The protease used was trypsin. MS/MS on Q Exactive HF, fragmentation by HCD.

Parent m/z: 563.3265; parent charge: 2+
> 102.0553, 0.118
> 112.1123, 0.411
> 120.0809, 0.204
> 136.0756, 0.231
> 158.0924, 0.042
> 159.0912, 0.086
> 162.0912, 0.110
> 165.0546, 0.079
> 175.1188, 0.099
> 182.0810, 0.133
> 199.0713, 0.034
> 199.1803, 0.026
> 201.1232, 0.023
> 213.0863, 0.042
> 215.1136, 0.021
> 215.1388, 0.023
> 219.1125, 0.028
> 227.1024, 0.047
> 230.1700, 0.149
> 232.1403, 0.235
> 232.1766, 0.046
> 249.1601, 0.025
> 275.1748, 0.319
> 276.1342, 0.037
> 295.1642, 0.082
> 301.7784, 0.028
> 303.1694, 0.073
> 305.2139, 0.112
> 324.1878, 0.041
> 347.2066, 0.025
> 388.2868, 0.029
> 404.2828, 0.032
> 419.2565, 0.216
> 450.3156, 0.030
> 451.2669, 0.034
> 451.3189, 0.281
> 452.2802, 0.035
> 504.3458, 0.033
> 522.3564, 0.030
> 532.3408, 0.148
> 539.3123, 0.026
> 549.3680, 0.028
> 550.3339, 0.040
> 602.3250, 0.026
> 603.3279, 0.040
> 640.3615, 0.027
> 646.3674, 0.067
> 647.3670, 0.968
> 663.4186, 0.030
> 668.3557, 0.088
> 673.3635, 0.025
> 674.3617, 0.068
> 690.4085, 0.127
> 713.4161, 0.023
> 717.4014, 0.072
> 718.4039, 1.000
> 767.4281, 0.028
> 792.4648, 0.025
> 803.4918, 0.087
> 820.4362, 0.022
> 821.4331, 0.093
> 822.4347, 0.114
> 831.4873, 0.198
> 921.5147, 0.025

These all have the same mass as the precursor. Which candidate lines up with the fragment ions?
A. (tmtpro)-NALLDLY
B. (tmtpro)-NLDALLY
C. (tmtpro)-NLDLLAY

(tmtpro)-NLDALLY, choice B. Count of matched b and y ions: 4 for A, 7 for B and 4 for C.

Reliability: probable
Peak annotations: y1 = 182.0810 | y2 = 295.1642 | b1 = 419.2565 | b2 = 532.3408 | b3 = 647.3670 | b4 = 718.4039 | b5 = 831.4873 | a2 = 504.3458 | a4 = 690.4085 | a5 = 803.4918 | immonium Y = 136.0756 | tag ion = 305.2139